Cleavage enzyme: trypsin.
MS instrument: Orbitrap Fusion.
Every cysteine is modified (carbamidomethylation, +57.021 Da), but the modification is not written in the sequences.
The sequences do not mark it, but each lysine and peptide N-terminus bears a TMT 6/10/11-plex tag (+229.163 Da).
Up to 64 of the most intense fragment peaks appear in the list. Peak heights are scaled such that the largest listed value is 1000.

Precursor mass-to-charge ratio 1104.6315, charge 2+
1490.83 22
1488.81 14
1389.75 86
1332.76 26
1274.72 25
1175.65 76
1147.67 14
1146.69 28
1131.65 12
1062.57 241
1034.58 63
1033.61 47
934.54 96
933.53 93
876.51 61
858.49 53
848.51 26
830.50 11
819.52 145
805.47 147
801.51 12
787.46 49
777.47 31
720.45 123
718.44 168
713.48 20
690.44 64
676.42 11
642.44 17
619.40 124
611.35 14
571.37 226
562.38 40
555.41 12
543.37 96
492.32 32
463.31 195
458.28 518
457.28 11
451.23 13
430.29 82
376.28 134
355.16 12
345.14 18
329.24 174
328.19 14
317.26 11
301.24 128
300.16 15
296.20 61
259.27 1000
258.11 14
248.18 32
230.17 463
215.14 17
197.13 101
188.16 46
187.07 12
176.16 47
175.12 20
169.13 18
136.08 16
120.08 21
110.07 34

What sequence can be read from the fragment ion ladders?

The precursor ion (m/z 1104.6315, charge 2+) has a neutral mass of 2207.248 Da.

y-ion ladder, read starting at the C-terminus, from H2O plus a proton (19.018):
y1 376.28: +357.26 = K(+229.16)
y2 463.31: +87.03 = S
y3 562.38: +99.07 = V
y4 619.40: +57.02 = G
y5 720.45: +101.05 = T
y6 819.52: +99.07 = V
y7 934.54: +115.02 = D
y8 1033.61: +99.07 = V
y9 1146.69: +113.08 = L/I
y? 1332.76: +186.07 = tentatively W, or A + D, or E + G, order unknown
y? 1490.83: +158.07 = tentatively A + S, or G + T, order unknown
Intact peptide (MH+) less the final y ion: 717.43 = an unassigned stretch

In the b series, reading runs from the N-terminus and begins at a proton (1.007):
b1 329.24: +328.23 = V with the terminal +229.16
b2 458.28: +129.04 = E
b3 571.37: +113.09 = L/I
b4 718.44: +147.07 = F
b5 805.47: +87.03 = S
b6 876.51: +71.04 = A
b7 933.53: +57.02 = G
b8 1062.57: +129.04 = E
b9 1175.65: +113.08 = L/I
b10 1274.72: +99.07 = V
b11 1389.75: +115.03 = D
b12 1488.81: +99.06 = V

Sequence matched: VEIFSAGEIVDVTGVSK (theoretical mass 2207.245 Da). The masses do not tell L from I, so that choice is not read from the ladders.

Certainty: high
Annotation: 458.28 [b2+], 230.17 [whole tag], 1062.57 [b8+], 571.37 [b3+], 463.31 [y2+], 329.24 [b1+], 718.44 [b4+], 805.47 [b5+], 819.52 [y6+], 376.28 [y1+], 301.24 [a1+], 619.40 [y4+], 720.45 [y5+], 543.37 [a3+], 934.54 [y7+], 933.53 [b7+], 1389.75 [b11+], 430.29 [a2+], 1175.65 [b9+], 690.44 [a4+], 1034.58 [a8+], 876.51 [b6+], 858.49 [b6-H2O+], 787.46 [b5-H2O+], 1033.61 [y8+], 562.38 [y3+], 777.47 [a5+], 1146.69 [y9+], 1332.76 [y11+], 848.51 [a6+], 1274.72 [b10+], 1490.83 [y13+], 120.08 [imm. F], 345.14 [int. SAGE], 300.16 [int. GEI], 328.19 [int. IVD], 258.11 [int. AGE], 1488.81 [b12+], 187.07 [int. GE], 801.51 [y6-H2O+]